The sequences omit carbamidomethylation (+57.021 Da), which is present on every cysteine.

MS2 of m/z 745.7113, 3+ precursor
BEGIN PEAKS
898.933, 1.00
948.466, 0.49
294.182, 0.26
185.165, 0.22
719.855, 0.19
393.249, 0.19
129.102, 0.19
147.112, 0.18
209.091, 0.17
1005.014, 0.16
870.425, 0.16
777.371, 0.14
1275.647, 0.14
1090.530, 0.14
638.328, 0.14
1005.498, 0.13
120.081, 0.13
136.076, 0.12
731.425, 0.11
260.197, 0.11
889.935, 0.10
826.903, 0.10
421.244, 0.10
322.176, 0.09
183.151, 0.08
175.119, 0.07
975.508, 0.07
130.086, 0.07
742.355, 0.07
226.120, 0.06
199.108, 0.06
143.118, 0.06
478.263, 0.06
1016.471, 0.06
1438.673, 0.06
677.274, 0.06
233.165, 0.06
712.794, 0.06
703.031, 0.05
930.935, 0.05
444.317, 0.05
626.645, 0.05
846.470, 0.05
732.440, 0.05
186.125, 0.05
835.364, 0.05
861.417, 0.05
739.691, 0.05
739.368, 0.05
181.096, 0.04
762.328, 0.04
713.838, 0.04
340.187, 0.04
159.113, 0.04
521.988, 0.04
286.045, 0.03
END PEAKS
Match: EPIVGSVDYGKDEDSAEALLK, probable
PTMs: none
Calculated mass: 2234.0954 Da
Matched intensity: 68%
Backbone bonds with an ion: 15 of 20
Precursor neutral mass: 2234.112 Da
Order not fixed by the main ion series: E1-P2, G10-K11, S15-E17, A18-L19
Peaks accounted for:
* 147.112 = y1
* 260.197 = y2
* 444.317 = y4
* 731.425 = y7
* 846.470 = y8
* 975.508 = y9
* 1090.530 = y10
* 1275.647 = y12
* 638.328 = y12^2+
* 719.855 = y13^2+
* 777.371 = y14^2+
* 826.903 = y15^2+
* 870.425 = y16^2+
* 898.933 = y17^2+
* 948.466 = y18^2+
* 1005.014 = y19^2+
* 340.187 = b3
* 129.102 = y1-H2O
* 130.086 = y1-NH3
* 861.417 = y16-H2O^2+
* 889.935 = y17-H2O^2+
* 209.091 = b2-H2O
* 322.176 = b3-H2O
* 421.244 = b4-H2O
* 478.263 = b5-H2O
* 199.108 = a2
* 739.691 = prec-H2O^3+
* 186.125 = internal GK
* 136.076 = immonium Y

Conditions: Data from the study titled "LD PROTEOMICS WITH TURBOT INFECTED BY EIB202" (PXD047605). Origin (species): Scophthalmus maximus. Recorded for this sample: material: liver lipid droplets; time: 48 hours post-injection; treatment: PBS injection (control). Digestion enzyme: trypsin. Instrument: Q Exactive HF, HCD.